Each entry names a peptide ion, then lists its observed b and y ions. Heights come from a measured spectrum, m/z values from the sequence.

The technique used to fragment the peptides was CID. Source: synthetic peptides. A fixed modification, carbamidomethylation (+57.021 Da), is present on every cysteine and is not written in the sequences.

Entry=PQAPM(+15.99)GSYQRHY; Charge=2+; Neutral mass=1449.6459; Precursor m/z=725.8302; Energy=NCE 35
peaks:
226.12; 200 (b(2)) | 297.16; 400 (b(3)) | 319.14; 93 (y(2)) | 394.21; 27 (b(4)) | 455.71; 40 (y(7)^2+) |
475.24; 107 (y(3)) | 529.23; 40 (y(8)^2+) | 541.24; 40 (b(5)) | 566.76; 40 (b(10)^2+) | 577.76; 440 (y(9)^2+) |
598.27; 67 (b(6)) | 603.30; 493 (y(4)) | 613.27; 827 (y(10)^2+) | 635.29; 907 (b(11)^2+) | 677.30; 173 (y(11)^2+) |
685.30; 293 (b(7)) | 766.36; 107 (y(5)) | 848.36; 53 (b(8)) | 853.40; 53 (y(6)) | 910.42; 173 (y(7)) |
976.42; 53 (b(9)) | 1057.45; 27 (y(8)) | 1132.52; 147 (b(10)) | 1154.50; 1000 (y(9)) | 1225.54; 293 (y(10))
//

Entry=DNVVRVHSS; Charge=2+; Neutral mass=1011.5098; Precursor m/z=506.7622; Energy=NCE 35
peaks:
193.08; 102 (y(2)) | 230.08; 469 (b(2)) | 329.15; 224 (b(3)) | 330.14; 163 (y(3)) | 392.23; 204 (y(7)^2+) |
410.72; 939 (b(7)^2+) | 428.21; 82 (b(4)) | 429.21; 122 (y(4)) | 449.25; 551 (y(8)^2+) | 454.24; 1000 (b(8)^2+) |
584.32; 143 (b(5)) | 585.31; 367 (y(5)) | 683.38; 367 (b(6)) | 684.38; 775 (y(6)) | 783.45; 224 (y(7)) |
820.44; 408 (b(7))
//

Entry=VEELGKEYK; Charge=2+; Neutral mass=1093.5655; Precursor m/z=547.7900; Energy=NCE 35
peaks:
229.12; 550 (b(2)) | 310.18; 1000 (y(2)) | 312.67; 20 (y(5)^2+) | 358.16; 320 (b(3)) | 369.21; 40 (y(6)^2+) |
433.73; 530 (y(7)^2+) | 439.22; 100 (y(3)) | 471.24; 140 (b(4)) | 474.74; 50 (b(8)^2+) | 498.26; 600 (y(8)^2+) |
528.27; 50 (b(5)) | 567.31; 70 (y(4)) | 624.34; 670 (y(5)) | 656.36; 140 (b(6)) | 737.42; 590 (y(6)) |
785.40; 990 (b(7)) | 866.46; 980 (y(7)) | 948.47; 240 (b(8)) | 995.50; 110 (y(8))
//

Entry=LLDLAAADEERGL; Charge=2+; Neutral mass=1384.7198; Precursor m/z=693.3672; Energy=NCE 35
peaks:
227.18; 40 (b(2)) | 342.20; 140 (b(3)) | 345.22; 50 (y(3)) | 359.67; 30 (y(6)^2+) | 395.19; 20 (y(7)^2+) |
455.29; 60 (b(4)) | 466.23; 40 (y(9)^2+) | 474.27; 110 (y(4)) | 522.77; 30 (y(10)^2+) | 526.32; 210 (b(5)) |
580.28; 80 (y(11)^2+) | 597.36; 210 (b(6)) | 599.31; 290 (b(11)^2+) | 603.31; 140 (y(5)) | 627.82; 1000 (b(12)^2+) |
636.83; 210 (y(12)^2+) | 668.40; 290 (b(7)) | 718.34; 430 (y(6)) | 783.42; 80 (b(8)) | 789.37; 390 (y(7)) |
860.41; 430 (y(8)) | 912.47; 70 (b(9)) | 931.45; 240 (y(9)) | 1041.51; 90 (b(10)) | 1044.53; 70 (y(10)) |
1159.56; 120 (y(11)) | 1197.61; 40 (b(11)) | 1254.63; 40 (b(12)) | 1272.64; 20 (y(12))
//

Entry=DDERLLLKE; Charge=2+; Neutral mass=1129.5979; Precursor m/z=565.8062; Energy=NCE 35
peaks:
276.16; 120 (y(2)) | 386.26; 50 (y(6)^2+) | 389.24; 70 (y(3)) | 450.78; 870 (y(7)^2+) | 492.28; 20 (b(8)^2+) |
502.32; 20 (y(4)) | 508.29; 290 (y(8)^2+) | 516.20; 30 (b(4)) | 615.41; 20 (y(5)) | 629.29; 40 (b(5)) |
742.37; 300 (b(6)) | 771.51; 20 (y(6)) | 855.46; 1000 (b(7)) | 983.55; 110 (b(8))
//

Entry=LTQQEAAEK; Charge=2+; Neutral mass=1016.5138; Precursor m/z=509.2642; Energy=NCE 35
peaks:
215.14; 322 (b(2)) | 276.16; 143 (y(2)) | 343.20; 71 (b(3)) | 347.19; 250 (y(3)) | 402.20; 929 (y(7)^2+) |
418.23; 286 (y(4)) | 452.72; 428 (y(8)^2+) | 471.26; 143 (b(4)) | 547.27; 250 (y(5)) | 600.30; 107 (b(5)) |
671.34; 107 (b(6)) | 675.33; 536 (y(6)) | 742.37; 71 (b(7)) | 803.39; 1000 (y(7)) | 871.42; 179 (b(8)) |
904.44; 214 (y(8))
//

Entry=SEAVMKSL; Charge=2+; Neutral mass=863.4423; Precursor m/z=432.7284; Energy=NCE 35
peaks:
132.10; 40 (y(1)) | 217.08; 530 (b(2)) | 219.13; 160 (y(2)) | 288.12; 240 (b(3)) | 289.17; 30 (y(5)^2+) |
323.67; 20 (b(6)^2+) | 324.69; 20 (y(6)^2+) | 347.23; 100 (y(3)) | 367.18; 130 (b(7)^2+) | 387.19; 230 (b(4)) |
389.21; 20 (y(7)^2+) | 478.27; 450 (y(4)) | 518.23; 100 (b(5)) | 577.34; 270 (y(5)) | 646.32; 130 (b(6)) |
648.37; 1000 (y(6)) | 733.35; 150 (b(7))
//

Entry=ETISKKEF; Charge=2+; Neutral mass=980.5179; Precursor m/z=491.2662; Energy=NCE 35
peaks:
166.09; 500 (y(1)) | 231.10; 250 (b(2)) | 376.22; 500 (y(6)^2+) | 408.73; 750 (b(7)^2+) | 423.22; 500 (y(3)) |
426.74; 1000 (y(7)^2+) | 638.35; 1000 (y(5)) | 687.40; 250 (b(6)) | 751.43; 500 (y(6)) | 816.45; 250 (b(7))
//

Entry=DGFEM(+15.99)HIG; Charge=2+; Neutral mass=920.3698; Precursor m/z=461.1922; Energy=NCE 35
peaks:
173.06; 50 (b(2)) | 189.12; 40 (y(2)) | 301.63; 140 (y(5)^2+) | 320.12; 270 (b(3)) | 326.18; 200 (y(3)) |
367.13; 10 (b(6)^2+) | 375.17; 940 (y(6)^2+) | 403.68; 200 (y(7)^2+) | 423.68; 290 (b(7)^2+) | 449.17; 120 (b(4)) |
473.22; 430 (y(4)) | 596.20; 50 (b(5)) | 602.26; 1000 (y(5)) | 733.26; 90 (b(6)) | 749.33; 130 (y(6))
//

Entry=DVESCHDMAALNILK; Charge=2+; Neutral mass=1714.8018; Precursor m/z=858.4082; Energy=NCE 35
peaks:
260.20; 70 (y(2)) | 344.15; 50 (b(3)) | 373.28; 70 (y(3)) | 431.18; 40 (b(4)) | 487.32; 250 (y(4)) |
523.19; 20 (b(9)^2+) | 558.71; 80 (b(10)^2+) | 563.31; 230 (y(10)^2+) | 591.21; 30 (b(5)) | 600.41; 200 (y(5)) |
615.25; 200 (b(11)^2+) | 643.32; 140 (y(11)^2+) | 671.45; 310 (y(6)) | 672.27; 350 (b(12)^2+) | 686.84; 500 (y(12)^2+) |
728.27; 460 (b(6)) | 742.48; 740 (y(7)) | 751.36; 290 (y(13)^2+) | 785.36; 20 (b(14)^2+) | 800.89; 1000 (y(14)^2+) |
843.29; 300 (b(7)) | 873.52; 330 (y(8)) | 974.33; 240 (b(8)) | 988.55; 600 (y(9)) | 1045.37; 370 (b(9)) |
1116.41; 530 (b(10)) | 1125.61; 610 (y(10)) | 1229.49; 380 (b(11)) | 1285.64; 160 (y(11)) | 1343.54; 300 (b(12)) |
1372.67; 160 (y(12)) | 1456.62; 350 (b(13)) | 1501.71; 40 (y(13)) | 1569.70; 180 (b(14))
//

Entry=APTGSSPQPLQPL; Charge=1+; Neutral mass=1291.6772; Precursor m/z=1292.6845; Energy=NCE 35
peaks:
567.35; 70 (y(5)) | 726.34; 160 (b(8)) | 792.46; 210 (y(7)) | 879.49; 80 (y(8)) | 936.48; 170 (b(10)) |
1023.55; 50 (y(10)) | 1064.54; 1000 (b(11)) | 1124.59; 50 (y(11)) | 1161.59; 50 (b(12)) | 1221.65; 30 (y(12))
//

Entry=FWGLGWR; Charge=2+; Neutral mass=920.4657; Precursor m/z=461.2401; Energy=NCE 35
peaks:
175.12; 80 (y(1)) | 334.15; 490 (b(2)) | 361.20; 20 (y(2)) | 387.71; 130 (y(6)^2+) | 391.18; 70 (b(3)) |
418.22; 160 (y(3)) | 504.26; 50 (b(4)) | 531.30; 60 (y(4)) | 561.28; 30 (b(5)) | 588.33; 1000 (y(5)) |
747.36; 20 (b(6)) | 774.40; 60 (y(6))
//